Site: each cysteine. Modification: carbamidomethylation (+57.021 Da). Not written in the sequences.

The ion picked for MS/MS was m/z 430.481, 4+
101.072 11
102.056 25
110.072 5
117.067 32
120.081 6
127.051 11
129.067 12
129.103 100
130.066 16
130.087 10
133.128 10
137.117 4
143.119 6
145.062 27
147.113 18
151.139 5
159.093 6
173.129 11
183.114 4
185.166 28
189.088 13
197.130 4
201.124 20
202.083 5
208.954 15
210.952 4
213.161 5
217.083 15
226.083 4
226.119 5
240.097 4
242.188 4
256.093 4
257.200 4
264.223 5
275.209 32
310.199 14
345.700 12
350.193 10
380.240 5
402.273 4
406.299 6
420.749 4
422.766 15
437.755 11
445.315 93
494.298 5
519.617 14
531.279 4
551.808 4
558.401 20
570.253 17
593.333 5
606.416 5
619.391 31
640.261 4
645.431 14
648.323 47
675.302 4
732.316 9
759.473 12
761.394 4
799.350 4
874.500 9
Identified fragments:
147.113	y1 +K
275.209	y2 +K
445.315	y4 +GI
558.401	y5 +I
645.431	y6 +S
759.473	y7 +N
380.240	y7++
874.500	y8 +D
437.755	y8++
494.298	y9++ +L
551.808	y10++ +D
145.062	b2 +GS
732.316	b7
129.103	y1-H2O
130.087	y1-NH3
257.200	y2-H2O
593.333	y11-H2O++
127.051	b2-H2O
256.093	b3-H2O
117.067	a2
102.056	E immonium
Leading candidate: GSENKTDLDNSIGIKK (prob. 99%)
Elemental formula: C71H123N21O28; Calculated monoisotopic mass: 1717.8846 Da; Explained intensity: 51%; Bonds covered: 10 of 15; Protein match: ESF1 homolog (ESF1, Q9H501); Location: 124-139; Species: Homo sapiens; Observed mass: 1717.895 Da

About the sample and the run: Sample: Homo sapiens. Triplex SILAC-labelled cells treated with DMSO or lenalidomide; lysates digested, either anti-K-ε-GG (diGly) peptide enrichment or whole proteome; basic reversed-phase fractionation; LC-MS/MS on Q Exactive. Sample details: extract: whole proteome; method: triplex SILAC (light/medium/heavy), basic reversed-phase fractionation, Q Exactive; silac mix: light DMSO, medium lenalidomide 1 uM, heavy lenalidomide 10 uM; fraction: 15. Digestion protease: trypsin. The peptide ions were fragmented by HCD.